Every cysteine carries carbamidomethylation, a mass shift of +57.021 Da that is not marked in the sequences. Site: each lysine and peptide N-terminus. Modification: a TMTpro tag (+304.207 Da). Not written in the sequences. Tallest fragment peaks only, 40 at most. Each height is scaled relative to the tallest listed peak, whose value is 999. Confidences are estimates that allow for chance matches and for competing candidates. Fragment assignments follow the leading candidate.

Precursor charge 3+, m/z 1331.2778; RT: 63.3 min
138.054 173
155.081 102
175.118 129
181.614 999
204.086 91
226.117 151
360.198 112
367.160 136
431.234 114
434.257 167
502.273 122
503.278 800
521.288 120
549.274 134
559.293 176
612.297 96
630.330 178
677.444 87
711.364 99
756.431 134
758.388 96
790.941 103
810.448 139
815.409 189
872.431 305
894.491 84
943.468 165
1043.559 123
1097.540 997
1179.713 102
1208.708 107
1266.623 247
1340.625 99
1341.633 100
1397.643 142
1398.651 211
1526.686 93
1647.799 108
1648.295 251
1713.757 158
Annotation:
mz,ion
175.118,y1 +R
360.198,y4 +GAG
431.234,y5 +A
502.273,y6 +A
559.293,y7 +G
630.330,y8 +A
758.388,y10 +GA
815.409,y11 +G
872.431,y12 +G
943.468,y13 +A
1097.540,y15 +PG
549.274,y15^2
1340.625,y18 +GGE
1397.643,y19 +G
1526.686,y20 +E
434.257,b1 +E
503.278,b2-H3PO4
756.431,b4-H3PO4
155.081,int(PG)
226.117,int(PGA)
1341.633,y18 iso1
1398.651,y19 iso1
Peptide candidates: {"ES[Phospho]PRPLQLPGAEGPAIS[Phospho]DGEEGGGEPGAGGGAAGAAGAGR": "90%"}
PTMs: phosphorylation on S2 and phosphorylation on S17; Formula: C153[13C]7H258N48[15N]2O65P2; Precursor error: +1.1 ppm; Matched intensity: 59%; Protein's organism: Homo sapiens; Order not shown by the fragments: S2-E20, G23-E25, P26-G27, G31-A32, G37-G39

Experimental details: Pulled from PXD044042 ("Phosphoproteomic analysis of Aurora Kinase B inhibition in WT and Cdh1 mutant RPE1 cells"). Sample species: Homo sapiens. Sample conditions: strain: RPE1; material: cells; tmt mix: wild type and Cdh1 mutant, barasertib and untreated. The digesting enzyme was trypsin. Acquisition details: instrument Orbitrap Eclipse, fragmentation HCD.